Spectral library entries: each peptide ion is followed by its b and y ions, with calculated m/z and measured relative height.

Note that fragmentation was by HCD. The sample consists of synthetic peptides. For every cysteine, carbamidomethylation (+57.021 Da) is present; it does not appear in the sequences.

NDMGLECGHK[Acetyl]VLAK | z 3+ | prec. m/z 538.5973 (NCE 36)
147.11 72 y_1
218.15 73 y_2
230.08 100 b_2
331.23 45 y_3
361.12 15 b_3
369.24 15 y_6++
397.75 7 y_7++
430.30 22 y_4
477.76 51 y_8++
542.28 41 y_9++
598.83 24 y_10++
600.41 43 y_5
627.34 82 y_11++
692.86 20 y_12++
734.34 3 b_13++
737.47 19 y_6
794.49 56 y_7
954.52 52 y_8
1083.56 34 y_9
1253.67 7 y_11

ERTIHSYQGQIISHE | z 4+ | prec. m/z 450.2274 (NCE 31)
148.06 35 y_1
243.12 6 y_4++
285.12 61 y_2
319.17 13 b_5++
362.69 35 b_6++
372.15 100 y_3
444.22 31 b_7++
485.24 84 y_4
500.28 10 b_4
508.25 60 b_8++
536.76 67 b_9++
537.76 12 y_9++
598.32 38 y_5
600.79 52 b_10++
637.34 34 b_5
657.33 3 b_11++
706.35 6 y_12++
724.37 15 b_6
726.38 5 y_6
887.44 14 b_7
1072.52 4 b_9

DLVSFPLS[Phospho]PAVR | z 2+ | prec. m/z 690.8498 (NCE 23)
175.12 8 y_1
229.12 36 b_2
328.19 31 b_3
410.21 9 y_7++
415.22 11 b_4
442.28 11 y_4
483.74 7 y_8++
527.26 8 y_9++
562.29 12 b_5
576.79 20 y_10++
819.41 100 y_7
966.48 20 y_8
1053.51 45 y_9
1152.58 5 y_10

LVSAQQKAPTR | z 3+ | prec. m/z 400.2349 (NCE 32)
175.12 19 y_1
213.16 18 b_2
276.17 3 y_2
286.68 3 y_5++
350.71 3 y_6++
373.22 72 y_3
414.74 8 y_7++
444.26 94 y_4
450.26 24 y_8++
493.77 100 y_9++
543.31 25 y_10++
572.35 66 y_5
700.41 53 y_6
828.47 14 y_7
899.51 5 y_8
986.54 2 y_9

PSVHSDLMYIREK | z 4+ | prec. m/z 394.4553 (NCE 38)
147.11 13 y_1
185.09 12 b_2
211.11 16 b_4++
254.63 3 b_5++
276.16 7 y_2
284.16 3 b_3
312.14 41 b_6++
368.68 4 b_7++
420.23 4 y_6++
421.22 7 b_4
432.26 36 y_3
545.34 66 y_4
623.28 21 b_6
708.40 100 y_5
736.36 9 b_7
839.44 34 y_6
952.53 7 y_7
1067.56 3 y_8
1154.59 6 y_9

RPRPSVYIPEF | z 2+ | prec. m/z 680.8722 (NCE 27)
166.09 17 y_1
254.16 14 b_2
295.13 6 y_2
392.18 98 y_3
410.26 9 b_3
428.74 32 b_7++
485.29 100 b_8++
505.27 7 y_4
533.81 19 b_9++
598.33 85 b_10++
856.48 12 b_7
951.48 3 y_8
969.56 60 b_8
1107.58 14 y_9
1204.64 11 y_10